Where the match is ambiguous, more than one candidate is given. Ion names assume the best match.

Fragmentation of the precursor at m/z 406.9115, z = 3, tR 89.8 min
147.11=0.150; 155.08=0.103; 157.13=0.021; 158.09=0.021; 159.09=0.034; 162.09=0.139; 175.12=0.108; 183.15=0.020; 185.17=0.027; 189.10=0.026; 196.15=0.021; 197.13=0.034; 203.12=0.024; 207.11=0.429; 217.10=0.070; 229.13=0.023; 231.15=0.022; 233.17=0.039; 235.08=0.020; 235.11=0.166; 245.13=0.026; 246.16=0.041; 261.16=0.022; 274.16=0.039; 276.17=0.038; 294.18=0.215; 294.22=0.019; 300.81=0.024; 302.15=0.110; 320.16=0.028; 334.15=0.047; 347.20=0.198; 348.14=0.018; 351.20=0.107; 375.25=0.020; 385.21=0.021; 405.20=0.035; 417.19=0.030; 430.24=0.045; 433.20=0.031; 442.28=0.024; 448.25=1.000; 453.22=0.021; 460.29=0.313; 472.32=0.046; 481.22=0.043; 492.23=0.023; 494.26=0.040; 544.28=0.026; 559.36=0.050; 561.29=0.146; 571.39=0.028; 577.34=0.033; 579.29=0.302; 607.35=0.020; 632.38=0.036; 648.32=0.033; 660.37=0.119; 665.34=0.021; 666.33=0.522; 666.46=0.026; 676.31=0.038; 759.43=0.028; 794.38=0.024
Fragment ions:
y1+ +R 175.12
y2+ +A 246.16
y3+ +T 347.20
y4+ +L 460.29
y5+ +V 559.36
b2+ +KF 276.17
b5+ +LGD 561.29
b6+ +V 660.37
b7+ +V 759.43
y1-NH3+ 158.09
y2-NH3+ 229.13
y4-H2O+ 442.28
b5-NH3+ 544.28
a6+ 632.38
internal LGDV 385.21
Assignment: KFLGDVVLTAR
Certainty: very high, 99%
Close rivals: none
Modifications: none | Elemental formula: C56H95N15O15 | Precursor error: -0.4 ppm | Cleavages seen: 7 of 10 | Measured neutral mass: 1217.713 Da | Residues whose order the peaks leave open: K1-F2, L3-D5
Probable second peptide in the scan: FSMPGFK (2+, m/z 407.20): y1+ 147.11, b2+ 235.11, y2+ 294.18, y3+ 351.20, y4+ 448.25, y5+ 579.29, y6+ 666.33

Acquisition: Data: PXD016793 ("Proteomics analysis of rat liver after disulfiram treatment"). Organism(s): Rattus norvegicus. Conditions of this sample: strain: Sprague-Dawley; material: liver; treatment: none (standard diet alone); dose: 0 mg/kg body weight; medium: standard diet; time: 12 weeks. The digest was prepared with trypsin. Fragmentation was carried out by HCD, with Q Exactive as the instrument.